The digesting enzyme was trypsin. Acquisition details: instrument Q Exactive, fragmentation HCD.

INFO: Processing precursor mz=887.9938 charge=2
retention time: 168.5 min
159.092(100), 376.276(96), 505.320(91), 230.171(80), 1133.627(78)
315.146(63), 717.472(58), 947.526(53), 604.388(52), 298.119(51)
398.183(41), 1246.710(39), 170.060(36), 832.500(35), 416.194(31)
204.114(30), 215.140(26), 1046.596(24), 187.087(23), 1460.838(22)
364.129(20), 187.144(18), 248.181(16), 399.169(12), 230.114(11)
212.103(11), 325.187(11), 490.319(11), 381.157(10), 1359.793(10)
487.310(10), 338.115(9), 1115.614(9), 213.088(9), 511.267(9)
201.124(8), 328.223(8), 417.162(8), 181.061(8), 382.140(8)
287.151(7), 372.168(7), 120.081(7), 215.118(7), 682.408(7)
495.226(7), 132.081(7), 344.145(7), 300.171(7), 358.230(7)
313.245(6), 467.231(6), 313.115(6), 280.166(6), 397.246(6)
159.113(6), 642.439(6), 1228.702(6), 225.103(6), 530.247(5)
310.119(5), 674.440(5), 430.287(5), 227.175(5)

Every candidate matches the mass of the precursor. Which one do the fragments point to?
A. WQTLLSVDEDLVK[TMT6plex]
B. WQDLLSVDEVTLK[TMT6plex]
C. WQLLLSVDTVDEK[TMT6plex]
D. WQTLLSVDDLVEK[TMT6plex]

D, which is WQTLLSVDDLVEK[TMT6plex]. Matched b and y ions stand at 10 for A, 3 for B, 4 for C and 13 for D.

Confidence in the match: very high
Annotation:
- y1+ +K[TMT6plex], 376.276
- y2+ +E, 505.320
- y3+ +V, 604.388
- y4+ +L, 717.472
- y5+ +D, 832.500
- y6+ +D, 947.526
- y7+ +V, 1046.596
- y8+ +S, 1133.627
- y9+ +L, 1246.710
- y10+ +L, 1359.793
- y11+ +T, 1460.838
- b2+ +WQ, 315.146
- b3+ +T, 416.194
- y2-H2O+, 487.310
- y8-H2O+, 1115.614
- y9-H2O+, 1228.702
- b2-NH3+, 298.119
- b3-H2O+, 398.183
- b3-NH3+, 399.169
- b4-H2O+, 511.267
- a2+, 287.151
- TL-CO internal, 187.144
- LS internal, 201.124
- QT-H2O internal, 212.103
- TL internal, 215.140
- LL internal, 227.175
- QT internal, 230.114
- TLL internal, 328.223
- DDL internal, 344.145
- SVDD internal, 417.162
- imm W, 159.092
- cleaved tag, 230.171